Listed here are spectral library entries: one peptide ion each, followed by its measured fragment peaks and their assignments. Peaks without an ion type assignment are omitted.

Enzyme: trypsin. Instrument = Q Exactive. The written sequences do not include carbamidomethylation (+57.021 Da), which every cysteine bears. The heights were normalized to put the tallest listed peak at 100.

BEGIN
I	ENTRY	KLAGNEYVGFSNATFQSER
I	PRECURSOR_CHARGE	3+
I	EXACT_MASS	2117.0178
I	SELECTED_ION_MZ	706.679
Ion m/z	abundance [%]	ion
158.0923	6	y1-NH3
175.1186	36	y1
216.0988	7	internal QS
286.1489	7	y2-H2O
391.1945	17	y3
519.2537	23	y4
520.2423	12	y9++
613.3277	22	b6
666.3209	49	y5
767.3694	100	y6
932.4823	21	b9
952.4443	21	y8
END
P(correct): 0.99

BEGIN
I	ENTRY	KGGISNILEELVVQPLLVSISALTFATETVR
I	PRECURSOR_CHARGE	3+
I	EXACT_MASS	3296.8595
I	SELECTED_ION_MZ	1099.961
Ion m/z	abundance [%]	ion
173.1285	3	internal IS-CO
175.1189	11	y1
183.1496	19	internal PL-CO
197.1288	3	internal LT-H2O
201.1227	4	internal IS
211.1444	25	internal PL
215.1401	3	internal LT
228.1343	9	internal NI
259.0919	4	internal EE
324.2270	19	internal PLL
339.2038	6	b4-NH3
356.2287	2	b4
372.1766	4	internal LEE
375.2362	16	y3
423.2942	4	internal PLLV
443.2587	4	b5
504.2779	12	y4
557.2989	3	b6
577.8235	11	b11++
605.3279	21	y5
670.3834	5	b7
676.3645	31	y6
676.8932	4	b13++
783.4698	12	b8
823.4286	51	y7
912.5232	11	b9
924.4773	61	y8
1037.5646	60	y9
1041.5698	52	b10
1108.5970	55	y10
1154.6356	44	b11
1195.6366	100	y11
1253.7144	72	b12
1308.7205	15	y12
1352.7762	37	b13
1395.7581	29	y13
1463.8228	13	b14-NH3
1480.8331	72	b14
1494.8220	30	y14
1818.0414	15	y17
END
P(correct): 0.99

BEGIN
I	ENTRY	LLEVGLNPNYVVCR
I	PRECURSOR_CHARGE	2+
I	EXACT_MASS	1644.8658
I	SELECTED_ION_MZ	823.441
Ion m/z	abundance [%]	ion
175.1189	4	y1
199.1810	27	a2
212.1031	9	internal NP
215.1379	2	internal LE-CO
227.1748	21	b2
228.1348	3	internal LN
243.1341	4	internal LE
335.1511	2	y2
356.2194	10	b3
375.1653	5	internal PNY
434.2205	4	y3
533.2879	6	y4
696.3478	4	y5
907.4431	100	y7
1004.4618	5	y8-NH3
1021.4808	39	y8
1191.5952	50	y10
1290.6732	6	y11
END
P(correct): 0.99